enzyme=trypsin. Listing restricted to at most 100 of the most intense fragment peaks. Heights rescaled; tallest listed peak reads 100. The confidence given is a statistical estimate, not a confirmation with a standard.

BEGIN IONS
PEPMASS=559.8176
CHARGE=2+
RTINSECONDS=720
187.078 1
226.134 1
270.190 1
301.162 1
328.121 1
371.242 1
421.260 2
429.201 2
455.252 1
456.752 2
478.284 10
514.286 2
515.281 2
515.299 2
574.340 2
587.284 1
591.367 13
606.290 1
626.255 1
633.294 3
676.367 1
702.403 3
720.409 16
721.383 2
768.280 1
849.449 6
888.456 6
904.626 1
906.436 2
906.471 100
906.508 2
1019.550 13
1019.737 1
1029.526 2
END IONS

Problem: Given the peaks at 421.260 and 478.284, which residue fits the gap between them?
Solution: The residue matching the gap of 57.024 is glycine (G), residue mass 57.021.

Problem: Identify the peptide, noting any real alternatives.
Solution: VLGEELGFVR
Probability correct: 99%

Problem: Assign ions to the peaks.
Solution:
- y8, 906.471
- y6, 720.409
- y5, 591.367
- y9, 1019.550
- y4, 478.284
- y7, 849.449
- y8-H2O, 888.456
- y6-H2O, 702.403
- y3, 421.260
- int(LGEE), 429.201
- y5-NH3, 574.340

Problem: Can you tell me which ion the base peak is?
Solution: At m/z 906.471 the ion is y8, which denotes the last 8 residues (GEELGFVR), charge 1+.

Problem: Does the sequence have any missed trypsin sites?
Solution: No.